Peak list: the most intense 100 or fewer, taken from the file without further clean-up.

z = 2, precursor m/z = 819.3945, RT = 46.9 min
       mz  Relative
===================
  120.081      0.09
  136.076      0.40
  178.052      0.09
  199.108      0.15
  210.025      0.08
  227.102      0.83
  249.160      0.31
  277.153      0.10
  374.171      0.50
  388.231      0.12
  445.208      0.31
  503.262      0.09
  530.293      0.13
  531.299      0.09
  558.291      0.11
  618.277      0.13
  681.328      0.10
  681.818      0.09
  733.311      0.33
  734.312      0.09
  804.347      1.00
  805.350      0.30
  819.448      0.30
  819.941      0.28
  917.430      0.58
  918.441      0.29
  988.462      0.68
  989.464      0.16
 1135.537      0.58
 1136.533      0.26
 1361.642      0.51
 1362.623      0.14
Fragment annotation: 388.231 -> y4, 503.262 -> y5, 618.277 -> y6, 733.311 -> y7, 804.347 -> y8, 917.430 -> y9, 988.462 -> y10, 1361.642 -> y13, 681.328 -> y13++, 277.153 -> b2, 1135.537 -> b10, 249.160 -> a2, 199.108 -> PE-CO internal, 227.102 -> PE internal, 374.171 -> PEF internal, 445.208 -> PEFA internal, 558.291 -> PEFAL internal, 120.081 -> imm F, 136.076 -> imm Y, 734.312 -> y7 M+1, 805.350 -> y8 M+1, 918.441 -> y9 M+1, 989.464 -> y10 M+1, 1136.533 -> b10 M+1
Sequence: YLPEFALADDDAAAR
Match probability: 0.99
Alternative assignments: none
Calculated monoisotopic mass: 1636.7733 Da | Precursor error: +0.7 ppm | Explained intensity: 87% | Protein match: Beta-lactamase class C (RAM_17600, A0A9R0NWL6) | Stretches of unproven order: Y1-L2, P3-F5, A12-R15

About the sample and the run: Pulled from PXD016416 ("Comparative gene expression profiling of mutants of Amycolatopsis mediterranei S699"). Sampled organism(s): Amycolatopsis mediterranei S699. Sample details: material: cells. Proteins were proteolysed with trypsin. Mass spectrometer: Q Exactive.